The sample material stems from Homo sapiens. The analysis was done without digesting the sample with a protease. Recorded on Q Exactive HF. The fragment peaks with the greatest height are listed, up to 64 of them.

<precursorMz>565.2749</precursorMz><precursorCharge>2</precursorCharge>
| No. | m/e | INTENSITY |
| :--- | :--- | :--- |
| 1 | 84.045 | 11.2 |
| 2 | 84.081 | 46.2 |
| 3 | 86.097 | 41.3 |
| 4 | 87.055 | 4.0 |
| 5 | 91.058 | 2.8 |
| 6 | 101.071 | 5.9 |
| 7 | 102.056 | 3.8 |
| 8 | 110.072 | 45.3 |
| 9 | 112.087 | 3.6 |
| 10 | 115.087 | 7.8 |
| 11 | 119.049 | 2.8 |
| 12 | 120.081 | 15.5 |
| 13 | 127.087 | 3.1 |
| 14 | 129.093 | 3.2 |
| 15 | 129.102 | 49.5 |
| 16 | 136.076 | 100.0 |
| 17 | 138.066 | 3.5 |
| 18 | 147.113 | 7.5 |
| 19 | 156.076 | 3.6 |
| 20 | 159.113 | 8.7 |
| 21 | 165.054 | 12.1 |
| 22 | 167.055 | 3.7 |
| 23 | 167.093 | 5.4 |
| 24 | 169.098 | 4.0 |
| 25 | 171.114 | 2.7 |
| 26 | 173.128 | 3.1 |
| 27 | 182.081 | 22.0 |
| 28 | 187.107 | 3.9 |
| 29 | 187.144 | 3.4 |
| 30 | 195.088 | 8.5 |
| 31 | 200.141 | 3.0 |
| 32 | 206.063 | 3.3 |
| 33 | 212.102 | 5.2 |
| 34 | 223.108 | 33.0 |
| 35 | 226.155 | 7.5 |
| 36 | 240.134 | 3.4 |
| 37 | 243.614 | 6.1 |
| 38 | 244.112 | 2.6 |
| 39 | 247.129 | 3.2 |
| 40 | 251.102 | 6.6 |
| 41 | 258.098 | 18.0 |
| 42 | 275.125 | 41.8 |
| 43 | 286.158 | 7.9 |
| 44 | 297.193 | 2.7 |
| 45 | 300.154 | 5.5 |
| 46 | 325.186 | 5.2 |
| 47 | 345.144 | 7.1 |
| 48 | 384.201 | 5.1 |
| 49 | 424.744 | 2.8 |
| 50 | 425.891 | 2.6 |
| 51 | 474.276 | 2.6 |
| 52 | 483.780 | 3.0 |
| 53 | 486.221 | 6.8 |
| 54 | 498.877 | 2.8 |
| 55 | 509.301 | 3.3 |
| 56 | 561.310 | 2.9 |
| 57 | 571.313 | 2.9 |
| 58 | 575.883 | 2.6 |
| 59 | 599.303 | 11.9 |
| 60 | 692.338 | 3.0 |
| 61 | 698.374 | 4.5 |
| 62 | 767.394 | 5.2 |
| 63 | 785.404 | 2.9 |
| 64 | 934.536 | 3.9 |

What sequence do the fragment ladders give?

From precursor m/z 565.2749 and charge 2+, the neutral mass comes to 1128.535 Da.

Here is the b series, read from the N-terminus and starting from a proton (1.007):
b2 275.125: +274.118 = a gap consistent with H + H
b4 486.221: +211.096 = a gap, perhaps N + P
b5 599.303: +113.082 = L/I
b6 698.374: +99.071 = V
b7 785.404: +87.030 = S
From the last b ion up to MH+ less water: 326.13 = a gap consistent with Y + Y

Reading, N- to C-terminus: {274.118}{211.096}LVS{326.13} (unresolved stretches are given as masses). L = Leu or Ile.

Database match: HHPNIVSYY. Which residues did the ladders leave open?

The gap of 274.118 is HH, calculated 274.118.
The gap of 211.096 is PN, calculated 211.096.
The gap of 326.13 is YY, calculated 326.127.
Whole peptide: calculated 1128.535 Da, measured 1128.535.

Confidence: 99%
Peak annotations: 86.097 -> imm L/I; 87.055 -> imm N; 110.072 -> imm H; 136.076 -> imm Y; 159.113 -> internal VS-CO; 169.098 -> internal VS-H2O; 182.081 -> y1; 187.107 -> internal VS; 212.102 -> internal PN; 223.108 -> internal SY-CO; 243.614 -> b4^2+; 247.129 -> a2; 251.102 -> internal SY; 275.125 -> b2; 300.154 -> b5^2+; 325.186 -> internal PNI; 345.144 -> y2; 384.201 -> b7-H2O^2+; 486.221 -> b4; 571.313 -> a5; 599.303 -> b5; 698.374 -> b6; 767.394 -> b7-H2O; 785.404 -> b7